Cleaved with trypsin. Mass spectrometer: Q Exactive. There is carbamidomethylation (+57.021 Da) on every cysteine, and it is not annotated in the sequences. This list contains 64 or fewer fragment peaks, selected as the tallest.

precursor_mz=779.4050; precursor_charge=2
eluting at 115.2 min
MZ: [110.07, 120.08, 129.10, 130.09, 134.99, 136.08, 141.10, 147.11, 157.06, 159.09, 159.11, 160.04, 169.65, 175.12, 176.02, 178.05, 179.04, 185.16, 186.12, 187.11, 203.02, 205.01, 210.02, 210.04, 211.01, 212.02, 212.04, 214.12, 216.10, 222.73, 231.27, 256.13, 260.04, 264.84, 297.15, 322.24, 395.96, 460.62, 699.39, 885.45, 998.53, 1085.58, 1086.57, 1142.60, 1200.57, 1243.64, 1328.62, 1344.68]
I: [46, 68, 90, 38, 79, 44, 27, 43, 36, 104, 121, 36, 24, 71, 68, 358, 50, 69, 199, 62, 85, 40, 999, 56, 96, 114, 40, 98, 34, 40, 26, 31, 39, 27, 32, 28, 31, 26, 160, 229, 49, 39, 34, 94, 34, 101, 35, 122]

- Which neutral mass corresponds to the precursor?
  Multiplying (m/z − 1.00728) by 2 gives a neutral mass of 1556.795 Da.

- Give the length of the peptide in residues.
  It contains 14 residues.

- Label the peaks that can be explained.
  175.12: y1 +R | 699.39: y5 | 885.45: y7 +GE | 998.53: y8 +L | 1142.60: y10 +GS | 1243.64: y11 +T | 1344.68: y12 +T | 214.12: b2 +NV | 297.15: b3-H2O | 186.12: a2 | 159.09: imm W

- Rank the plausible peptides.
    NVTTGSLGEPQWLR - 99%